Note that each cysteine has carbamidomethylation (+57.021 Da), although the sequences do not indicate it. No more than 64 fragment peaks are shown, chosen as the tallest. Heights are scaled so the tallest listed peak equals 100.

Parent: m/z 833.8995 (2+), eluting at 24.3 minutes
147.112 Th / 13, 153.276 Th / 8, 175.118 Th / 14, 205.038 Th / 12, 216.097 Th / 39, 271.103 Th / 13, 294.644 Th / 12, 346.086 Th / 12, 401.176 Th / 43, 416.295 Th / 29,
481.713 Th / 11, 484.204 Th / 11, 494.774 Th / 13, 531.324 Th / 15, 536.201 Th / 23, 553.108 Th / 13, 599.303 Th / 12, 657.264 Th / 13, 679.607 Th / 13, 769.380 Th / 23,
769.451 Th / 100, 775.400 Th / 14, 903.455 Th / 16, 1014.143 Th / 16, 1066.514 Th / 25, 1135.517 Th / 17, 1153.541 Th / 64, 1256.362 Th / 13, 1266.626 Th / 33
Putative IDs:
#1 NTNAISYQEDDRLK: very strong
Monoisotopic mass: 1665.7958 Da
Bonds covered: 9 of 13
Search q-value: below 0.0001
From protein: Alpha-ribazole phosphatase (Fjoh_0090, A5FNU4)
Location: 65-78
Protein's organism: Flavobacterium johnsoniae
Neutral mass: 1665.784 Da
Residues the ladder does not order: N1-T2, N3-A4, E9-D10, R12-L13
Peak identities: 147.112 = y1, 216.097 = b2, 401.176 = b4, 416.295 = y3, 531.324 = y4, 775.400 = y6, 903.455 = y7, 1066.514 = y8, 1135.517 = y9-H2O, 1153.541 = y9, 1266.626 = y10

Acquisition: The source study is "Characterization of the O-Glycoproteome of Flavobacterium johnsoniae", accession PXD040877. Species sampled: Flavobacterium johnsoniae UW101. Sample conditions: strain: UW101; material: soluble fraction; extract: SDS-PAGE gel bands, trypsin digest. Digestion: trypsin. MS instrument: Orbitrap Fusion Lumos.